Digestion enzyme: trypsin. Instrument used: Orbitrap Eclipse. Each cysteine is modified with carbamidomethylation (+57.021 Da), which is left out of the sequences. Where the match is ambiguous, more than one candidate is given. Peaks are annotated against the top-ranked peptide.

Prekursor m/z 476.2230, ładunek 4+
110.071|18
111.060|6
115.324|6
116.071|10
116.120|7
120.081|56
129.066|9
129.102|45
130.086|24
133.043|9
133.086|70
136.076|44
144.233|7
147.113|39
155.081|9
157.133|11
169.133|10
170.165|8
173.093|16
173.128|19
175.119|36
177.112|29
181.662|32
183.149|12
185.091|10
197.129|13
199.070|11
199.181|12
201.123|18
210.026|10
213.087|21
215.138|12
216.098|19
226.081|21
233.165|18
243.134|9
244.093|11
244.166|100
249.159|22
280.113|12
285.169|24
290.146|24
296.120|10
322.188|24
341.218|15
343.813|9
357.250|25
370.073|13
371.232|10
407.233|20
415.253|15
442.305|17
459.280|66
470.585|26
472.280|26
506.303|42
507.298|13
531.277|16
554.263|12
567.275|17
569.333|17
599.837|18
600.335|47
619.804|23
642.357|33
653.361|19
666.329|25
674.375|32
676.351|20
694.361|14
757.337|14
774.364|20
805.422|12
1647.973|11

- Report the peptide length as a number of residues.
  16 residues long.

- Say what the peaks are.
  147.113 y1, 244.166 y2, 357.250 y3, 472.280 y4, 569.333 y5, 285.169 y5++, 619.804 y11++, 676.351 y12++, 244.093 b2, 129.102 y1-H2O, 130.086 y1-NH3, 226.081 b2-H2O, 216.098 a2, 110.071 H immonium, 120.081 F immonium, 133.043 C(cam) immonium

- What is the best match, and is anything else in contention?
  - NECFLSHKDDSPDLPK (99%)

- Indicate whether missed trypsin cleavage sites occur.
  1: after K8.

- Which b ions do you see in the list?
  b2.